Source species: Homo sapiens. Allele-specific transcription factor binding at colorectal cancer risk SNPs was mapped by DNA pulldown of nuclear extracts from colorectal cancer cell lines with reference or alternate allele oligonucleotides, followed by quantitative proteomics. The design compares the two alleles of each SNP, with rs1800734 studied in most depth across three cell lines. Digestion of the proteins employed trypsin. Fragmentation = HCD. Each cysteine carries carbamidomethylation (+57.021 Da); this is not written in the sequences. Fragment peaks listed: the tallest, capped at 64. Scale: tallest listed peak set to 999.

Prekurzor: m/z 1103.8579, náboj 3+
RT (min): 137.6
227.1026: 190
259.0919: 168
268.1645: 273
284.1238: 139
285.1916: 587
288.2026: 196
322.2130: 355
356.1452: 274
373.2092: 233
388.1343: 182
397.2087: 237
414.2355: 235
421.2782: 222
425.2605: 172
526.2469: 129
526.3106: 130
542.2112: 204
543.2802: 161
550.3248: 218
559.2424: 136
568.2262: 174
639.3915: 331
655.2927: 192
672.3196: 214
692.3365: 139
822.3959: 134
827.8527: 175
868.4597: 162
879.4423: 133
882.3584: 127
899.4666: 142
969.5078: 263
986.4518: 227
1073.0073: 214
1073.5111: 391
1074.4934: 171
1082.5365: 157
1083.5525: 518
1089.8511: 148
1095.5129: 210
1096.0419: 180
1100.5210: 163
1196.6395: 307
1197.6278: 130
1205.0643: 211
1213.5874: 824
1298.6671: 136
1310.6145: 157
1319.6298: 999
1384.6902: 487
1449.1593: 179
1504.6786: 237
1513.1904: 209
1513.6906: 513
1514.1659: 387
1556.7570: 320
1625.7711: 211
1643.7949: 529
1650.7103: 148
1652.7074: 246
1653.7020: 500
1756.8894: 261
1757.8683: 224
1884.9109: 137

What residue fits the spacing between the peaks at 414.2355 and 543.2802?
Delta = 129.0447; match: glutamate (E) (residue mass 129.0426).

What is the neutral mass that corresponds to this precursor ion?
3308.552 Da, obtained as 3 × (m/z − 1.00728).

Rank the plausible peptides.
[Carbamyl]-IKEEEPDPEEWQLSGDSTLNTNDLTHLR, 99%

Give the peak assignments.
* 227.1026 = int. EP
* 259.0919 = int. EE
* 268.1645 = b2-NH3
* 285.1916 = b2
* 288.2026 = y2
* 356.1452 = int. EEP
* 388.1343 = int. EEE
* 397.2087 = b3-NH3
* 414.2355 = b3
* 425.2605 = y3
* 526.2469 = b4-NH3
* 526.3106 = y4
* 543.2802 = b4
* 568.2262 = int. PDPEE
* 639.3915 = y5
* 655.2927 = b5-NH3
* 672.3196 = b5
* 822.3959 = y15++
* 868.4597 = y7
* 969.5078 = y8
* 1083.5525 = y9
* 1100.5210 = y19++
* 1196.6395 = y10
* 1205.0643 = y21-NH3++
* 1213.5874 = y21++
* 1310.6145 = y23-H2O++
* 1319.6298 = y23++
* 1504.6786 = y26-NH3++
* 1513.1904 = y26++
* 1513.6906 = y26++ isotope
* 1556.7570 = y14
* 1625.7711 = y15-H2O
* 1643.7949 = y15
* 1756.8894 = y16
* 1884.9109 = y17